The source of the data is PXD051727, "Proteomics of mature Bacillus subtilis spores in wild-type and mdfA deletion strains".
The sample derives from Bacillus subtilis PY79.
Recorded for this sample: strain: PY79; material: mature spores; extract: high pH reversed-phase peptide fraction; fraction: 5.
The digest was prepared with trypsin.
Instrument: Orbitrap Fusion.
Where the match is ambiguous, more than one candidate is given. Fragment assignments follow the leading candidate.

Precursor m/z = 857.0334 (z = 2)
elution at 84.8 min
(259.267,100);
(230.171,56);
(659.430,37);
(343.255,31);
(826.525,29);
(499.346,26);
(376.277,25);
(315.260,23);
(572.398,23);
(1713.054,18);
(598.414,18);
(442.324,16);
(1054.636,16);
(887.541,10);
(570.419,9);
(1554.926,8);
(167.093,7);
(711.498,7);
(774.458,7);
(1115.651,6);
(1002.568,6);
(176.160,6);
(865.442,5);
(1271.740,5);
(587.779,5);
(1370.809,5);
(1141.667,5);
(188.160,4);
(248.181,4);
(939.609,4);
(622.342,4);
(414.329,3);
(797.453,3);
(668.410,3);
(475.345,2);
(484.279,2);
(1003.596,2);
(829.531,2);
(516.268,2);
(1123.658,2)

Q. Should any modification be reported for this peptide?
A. Modified: yes (a TMT 6/10/11-plex tag on the N-terminus and a TMT 6/10/11-plex tag on K12).

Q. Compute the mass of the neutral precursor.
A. 1712.052 Da, found by subtracting 1.00728 from the m/z and multiplying the difference by 2.

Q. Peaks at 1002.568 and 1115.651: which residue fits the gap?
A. The match is leucine or isoleucine (L/I): gap 113.083, residue mass 113.084.

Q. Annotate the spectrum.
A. tag ion = 230.171, y_4 = 659.430, b_1 = 343.255, b_6 = 826.525, b_3 = 499.346, y_1 = 376.277, a_1 = 315.260, y_3 = 572.398, precursor = 1713.054, b_4 = 598.414, b_2 = 442.324, b_8 = 1054.636, y_6 = 887.541, a_4 = 570.419, b_5 = 711.498, y_5 = 774.458, y_8 = 1115.651, y_7 = 1002.568, y_10 = 1271.740, y_11 = 1370.809, b_9 = 1141.667, b_7 = 939.609, a_2 = 414.329, y_2 = 475.345, b_9-H2O = 1123.658

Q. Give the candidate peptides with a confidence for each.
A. (tmt)-IVGVLDIDSPVK(tmt)
P(correct): 99%
Close rivals: nothing close